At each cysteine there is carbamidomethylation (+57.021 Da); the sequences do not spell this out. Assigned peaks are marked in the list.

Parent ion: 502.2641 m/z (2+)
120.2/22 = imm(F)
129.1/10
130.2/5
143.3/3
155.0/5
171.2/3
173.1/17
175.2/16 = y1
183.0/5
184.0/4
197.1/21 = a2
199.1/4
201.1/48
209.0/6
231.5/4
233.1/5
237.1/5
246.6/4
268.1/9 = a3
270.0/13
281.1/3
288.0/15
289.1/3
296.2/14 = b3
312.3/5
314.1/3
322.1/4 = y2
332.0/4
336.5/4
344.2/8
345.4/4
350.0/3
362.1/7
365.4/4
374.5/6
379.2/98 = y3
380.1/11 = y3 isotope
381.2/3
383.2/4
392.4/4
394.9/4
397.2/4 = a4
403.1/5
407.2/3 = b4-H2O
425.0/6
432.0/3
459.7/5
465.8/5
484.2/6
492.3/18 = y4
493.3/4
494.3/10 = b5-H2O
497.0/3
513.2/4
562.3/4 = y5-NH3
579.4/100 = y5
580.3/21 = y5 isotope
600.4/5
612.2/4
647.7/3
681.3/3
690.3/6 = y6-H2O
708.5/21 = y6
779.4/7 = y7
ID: [Gln->pyro-Glu]-QIAESIGFR [confident, 99%]
PTMs: cyclisation to pyroglutamate on the N-terminus
Formula: C45H70N12O14
Calculated monoisotopic mass: 1002.5134 Da
Matched intensity: 58%
Bonds covered: 7 of 8
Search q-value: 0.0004
Source protein: Molecular chaperone, HSP70 class (TK0001_0062, A0A2N9AH26)
Taxon: Methylorubrum extorquens
Measured neutral mass: 1002.514 Da
Order taken from the database: Q1-I2

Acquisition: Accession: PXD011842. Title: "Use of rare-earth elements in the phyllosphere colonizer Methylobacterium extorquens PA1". The material is from Methylorubrum extorquens PA1. Conditions of this sample: strain: PA1; material: bacterial cells. The protease used was trypsin. The mass spectrometer used was Orbitrap Fusion, with HCD as the fragmentation method. MS2 resolution: low (0.5 m/z tolerance).